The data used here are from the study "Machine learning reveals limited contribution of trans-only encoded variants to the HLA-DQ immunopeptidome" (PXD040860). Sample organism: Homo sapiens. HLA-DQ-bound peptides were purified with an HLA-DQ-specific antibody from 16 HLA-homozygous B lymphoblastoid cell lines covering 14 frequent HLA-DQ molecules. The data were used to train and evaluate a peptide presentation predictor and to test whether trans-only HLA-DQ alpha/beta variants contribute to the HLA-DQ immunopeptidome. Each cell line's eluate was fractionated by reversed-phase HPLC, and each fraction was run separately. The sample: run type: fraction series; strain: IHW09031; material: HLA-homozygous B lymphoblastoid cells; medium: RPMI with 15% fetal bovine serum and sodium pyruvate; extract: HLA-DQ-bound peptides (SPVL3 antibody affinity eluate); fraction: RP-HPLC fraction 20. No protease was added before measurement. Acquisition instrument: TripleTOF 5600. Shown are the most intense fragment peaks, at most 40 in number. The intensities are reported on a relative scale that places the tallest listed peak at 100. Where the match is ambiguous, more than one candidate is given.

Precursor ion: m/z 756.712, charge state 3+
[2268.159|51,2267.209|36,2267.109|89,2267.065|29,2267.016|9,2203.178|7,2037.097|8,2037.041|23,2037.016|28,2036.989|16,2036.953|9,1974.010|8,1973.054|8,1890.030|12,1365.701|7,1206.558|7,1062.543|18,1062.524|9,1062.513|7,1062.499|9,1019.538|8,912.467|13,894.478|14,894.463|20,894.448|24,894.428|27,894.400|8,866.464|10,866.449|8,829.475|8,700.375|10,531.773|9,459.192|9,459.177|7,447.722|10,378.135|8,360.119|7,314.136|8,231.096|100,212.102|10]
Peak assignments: 231.10 (y2); 894.45 (b9); 447.72 (b9^2); 700.38 (b7); 1062.52 (b11); 531.77 (b11^2); 459.19 (y4-H2O); 866.45 (a9); 314.14 (y3-CH4SO); 1019.54 (b20^2); 1974.01 (b20-CH4SO); 378.14 (y3); 459.18 (b5); 1206.56 (y11); 360.12 (y3-H2O)
Top hit: [+42.0106]-SSGNAKIGHPAPNFKATAVM[+15.9949]PD
How sure: 0.90
Matched intensity: 33% | Bond coverage: 6 of 21 | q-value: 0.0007 | Protein: Peroxiredoxin-1 (PRDX1, Q06830) | Residues: 2-23 | Species: Homo sapiens